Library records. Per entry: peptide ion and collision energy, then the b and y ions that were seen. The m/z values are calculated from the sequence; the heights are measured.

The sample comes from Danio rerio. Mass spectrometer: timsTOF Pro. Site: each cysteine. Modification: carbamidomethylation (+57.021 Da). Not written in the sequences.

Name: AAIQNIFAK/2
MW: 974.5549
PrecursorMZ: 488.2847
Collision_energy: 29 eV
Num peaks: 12
218.150 380 y2
256.166 262 b3
365.218 999 y3
384.224 293 b4
478.302 246 y4
498.267 285 b5
592.345 888 y5
611.351 278 b6
720.404 666 y6
829.457 87 b8
833.488 159 y7
904.525 476 y8

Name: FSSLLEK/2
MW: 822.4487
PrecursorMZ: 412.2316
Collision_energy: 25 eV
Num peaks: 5
276.155 999 y2
389.239 724 y3
502.324 724 y4
589.356 680 y5
676.388 362 y6

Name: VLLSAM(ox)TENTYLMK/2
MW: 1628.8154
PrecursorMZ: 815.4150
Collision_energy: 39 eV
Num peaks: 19
213.160 256 b2
278.153 186 y2
326.244 77 b3
391.237 999 y3
413.276 237 b4
484.313 371 b5
554.301 154 y4
631.348 301 b6
655.348 532 y5
732.396 83 b7
769.391 359 y6
861.439 58 b8
898.434 269 y7
999.482 435 y8
1076.529 58 b10
1146.517 154 y9
1217.554 301 y10
1304.586 115 y11
1417.670 122 y12

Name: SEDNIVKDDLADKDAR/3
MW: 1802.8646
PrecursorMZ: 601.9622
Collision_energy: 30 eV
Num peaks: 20
246.156 168 y2
332.109 539 b3
361.183 300 y3
446.152 398 b4
489.278 336 y4
559.236 159 b5
565.272 389 b10^2
573.791 433 y10^2
604.305 336 y5
623.325 919 y11^2
675.342 389 y6
679.867 999 y12^2
736.889 371 y13^2
779.865 80 b14^2
788.426 115 y7
794.402 80 y14^2
1016.453 265 b9
1018.480 407 y9
1129.537 88 b10
1146.575 88 y10

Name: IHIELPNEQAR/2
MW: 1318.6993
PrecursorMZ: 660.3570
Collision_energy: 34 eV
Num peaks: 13
251.150 999 b2
364.234 410 b3
374.215 397 y3
493.277 794 b4
503.257 766 y4
606.361 712 b5
617.300 137 y5
714.353 999 y6
827.437 643 y7
956.480 643 y8
1069.564 192 y9
1074.558 452 b9
1145.595 342 b10

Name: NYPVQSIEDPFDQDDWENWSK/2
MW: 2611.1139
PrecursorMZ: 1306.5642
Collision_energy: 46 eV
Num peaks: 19
234.145 355 y2
278.114 821 b2
375.166 477 b3
420.224 855 y3
474.235 999 b4
534.267 611 y4
602.293 433 b5
663.310 322 y5
689.325 444 b6
802.409 877 b7
849.389 466 y6
931.452 233 b8
964.416 111 y7
1046.479 122 b9
1079.443 255 y8
1207.501 133 y9
1290.600 278 b11
1469.597 444 y11
1566.650 111 y12

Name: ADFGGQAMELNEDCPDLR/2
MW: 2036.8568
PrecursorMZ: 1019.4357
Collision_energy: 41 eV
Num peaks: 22
288.203 217 y2
334.140 45 b3
391.161 158 b4
403.230 230 y3
448.183 194 b5
500.283 461 y4
576.241 389 b6
647.278 371 b7
660.313 271 y5
775.340 443 y6
778.319 226 b8
904.383 136 y7
907.361 158 b9
1018.426 303 y8
1020.445 999 b10
1131.510 167 y9
1260.552 325 y10
1263.531 113 b12
1378.558 86 b13
1391.593 50 y11
1462.630 41 y12
1647.710 45 y14

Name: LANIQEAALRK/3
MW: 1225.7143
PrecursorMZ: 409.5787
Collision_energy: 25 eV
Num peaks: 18
244.171 231 y4^2
279.690 298 y5^2
299.171 298 b3
303.214 365 y2
344.211 388 y6^2
408.240 507 y7^2
412.255 298 b4
416.298 388 y3
464.782 358 y8^2
487.335 701 y4
521.804 462 y9^2
557.322 999 y10^2
558.372 902 y5
669.357 179 b6
687.415 708 y6
740.394 82 b7
815.473 485 y7
928.557 358 y8

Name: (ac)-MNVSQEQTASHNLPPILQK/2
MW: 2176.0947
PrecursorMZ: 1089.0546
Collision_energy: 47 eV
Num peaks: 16
275.171 472 y2
288.101 684 b2
387.170 287 b3
388.255 274 y3
474.202 130 b4
501.340 253 y4
598.392 157 y5
602.260 342 b5
695.445 999 y6
731.303 157 b6
808.529 130 y7
922.572 75 y8
960.409 62 b8
1059.631 144 y9
1146.663 75 y10
1482.664 75 b13

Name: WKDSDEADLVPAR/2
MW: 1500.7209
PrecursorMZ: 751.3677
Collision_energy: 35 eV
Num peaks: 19
315.182 719 b2
343.209 719 y3
430.208 413 b3
442.277 553 y4
517.241 330 b4
555.361 999 y5
632.267 438 b5
670.388 545 y6
741.425 520 y7
761.310 429 b6
832.347 223 b7
870.468 677 y8
947.374 793 b8
985.495 272 y9
1060.458 314 b9
1072.527 528 y10
1159.527 281 b10
1187.554 545 y11
1315.649 91 y12